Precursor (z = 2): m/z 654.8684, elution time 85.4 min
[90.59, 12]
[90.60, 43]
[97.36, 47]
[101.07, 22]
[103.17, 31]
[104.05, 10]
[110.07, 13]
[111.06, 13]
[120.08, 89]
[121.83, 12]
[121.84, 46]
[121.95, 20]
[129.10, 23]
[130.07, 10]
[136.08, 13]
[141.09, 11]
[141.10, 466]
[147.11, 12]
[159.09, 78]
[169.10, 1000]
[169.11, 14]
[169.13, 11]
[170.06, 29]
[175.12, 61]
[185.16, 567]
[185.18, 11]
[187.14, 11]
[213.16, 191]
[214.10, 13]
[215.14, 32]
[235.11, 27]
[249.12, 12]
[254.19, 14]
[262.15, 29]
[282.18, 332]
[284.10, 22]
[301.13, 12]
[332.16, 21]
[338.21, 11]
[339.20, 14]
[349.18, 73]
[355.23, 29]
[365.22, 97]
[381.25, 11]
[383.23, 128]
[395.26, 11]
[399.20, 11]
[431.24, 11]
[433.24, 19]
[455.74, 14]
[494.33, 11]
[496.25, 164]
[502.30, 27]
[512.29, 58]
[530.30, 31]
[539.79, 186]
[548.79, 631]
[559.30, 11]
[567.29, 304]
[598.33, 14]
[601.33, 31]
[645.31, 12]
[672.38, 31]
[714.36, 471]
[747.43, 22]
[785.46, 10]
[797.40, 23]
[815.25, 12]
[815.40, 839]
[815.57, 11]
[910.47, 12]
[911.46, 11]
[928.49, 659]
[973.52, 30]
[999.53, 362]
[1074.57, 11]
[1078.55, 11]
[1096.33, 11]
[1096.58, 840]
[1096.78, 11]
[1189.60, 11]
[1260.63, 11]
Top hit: IVPALTFAFSSR
Conf.: 0.99
Alternative assignments: none close
Formula: C62H97N15O16
Theoretical neutral mass: 1307.7238 Da
Backbone bonds with an ion: 11 of 11
Protein: Sodium:dicarboxylate symporter (Pden_4249, A1B9W9)
Position in protein: 295-306
Taxon: Paracoccus denitrificans
Order not fixed by the main ion series: none
Ion assignments: imm F 120.08; internal-PA-CO 141.10; internal-PA 169.10; y1 175.12; a2 185.16; internal-LT-CO 187.14; b2 213.16; internal-LT 215.14; internal-FS 235.11; internal-TF 249.12; y2 262.15; internal-PAL 282.18; y3-NH3 332.16; y3 349.18; b4 381.25; internal-PALT 383.23; y7-H2O²⁺ 399.20; internal-ALTF 433.24; y8-H2O²⁺ 455.74; b5 494.33; y4 496.25; internal-PALTF 530.30; y10-H2O²⁺ 539.79; y10²⁺ 548.79; y5 567.29; y11²⁺ 598.33; internal-PALTFA 601.33; y6 714.36; y7-H2O 797.40; y7 815.40; y8-H2O 910.47; y8-NH3 911.46; y8 928.49; y9 999.53; y10 1096.58
Likely co-fragmented peptide: WNFEQADTGMLLQHFK, 3+, precursor 655.65. Ions: y1 147.11; b2 301.13; y3 431.24; y4 559.30; y5 672.38; y6 785.46; y9 1074.57; y10 1189.60; y11 1260.63

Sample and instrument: Species of origin: Paracoccus denitrificans SD1. Recorded for this sample: material: cells. The digesting enzyme was trypsin. For these measurements the instrument was Orbitrap Exploris 480 and fragmentation was done by HCD.